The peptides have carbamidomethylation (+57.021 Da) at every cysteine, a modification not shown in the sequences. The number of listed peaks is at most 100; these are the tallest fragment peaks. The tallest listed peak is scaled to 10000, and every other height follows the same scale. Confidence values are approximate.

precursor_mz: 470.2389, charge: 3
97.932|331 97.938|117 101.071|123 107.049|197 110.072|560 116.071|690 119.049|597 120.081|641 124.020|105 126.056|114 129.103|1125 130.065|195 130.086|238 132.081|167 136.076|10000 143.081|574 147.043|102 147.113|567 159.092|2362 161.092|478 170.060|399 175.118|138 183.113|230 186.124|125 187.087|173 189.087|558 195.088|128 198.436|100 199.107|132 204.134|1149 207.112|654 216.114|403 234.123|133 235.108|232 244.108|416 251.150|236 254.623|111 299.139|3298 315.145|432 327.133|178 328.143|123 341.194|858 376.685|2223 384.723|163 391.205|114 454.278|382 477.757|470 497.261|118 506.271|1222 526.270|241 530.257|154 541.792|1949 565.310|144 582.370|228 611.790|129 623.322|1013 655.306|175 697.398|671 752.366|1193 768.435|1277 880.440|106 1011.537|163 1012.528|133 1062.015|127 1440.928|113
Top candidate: YYAGWADKIHGK - high, 99%
Mods: none; Chemical formula: C67H93N17O17; Cleavages seen: 11 of 11; Source protein: Aldehyde dehydrogenase domain-containing protein (NEMVEDRAFT_v1g179476, A7RLS5); Protein positions: 154-165; Protein's organism: Nematostella vectensis; Neutral mass: 1407.695 Da; Order not shown by the fragments: none
Marked peaks: 110.072 Imm-H; 129.103 y1-H2O; 130.086 y1-NH3; 136.076 Imm-Y; 147.113 y1; 159.092 Imm-W; 186.124 y2-H2O; 195.088 HG internal; 204.134 y2; 207.112 YA-CO internal; 216.114 GW-CO internal; 235.108 YA internal; 244.108 GW internal; 251.150 IH internal; 299.139 a2; 315.145 AGW internal; 327.133 b2; 341.194 y3; 384.723 y7^2; 454.278 y4; 477.757 y8^2; 497.261 y9-H2O^2; 506.271 y9^2; 541.792 y10^2; 582.370 y5; 623.322 y11^2; 697.398 y6; 768.435 y7; 1011.537 y9

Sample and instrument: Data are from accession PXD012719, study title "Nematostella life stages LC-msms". The sample analysed here came from Nematostella vectensis. Digested with trypsin. MS2 spectra: HCD, acquired on Q Exactive.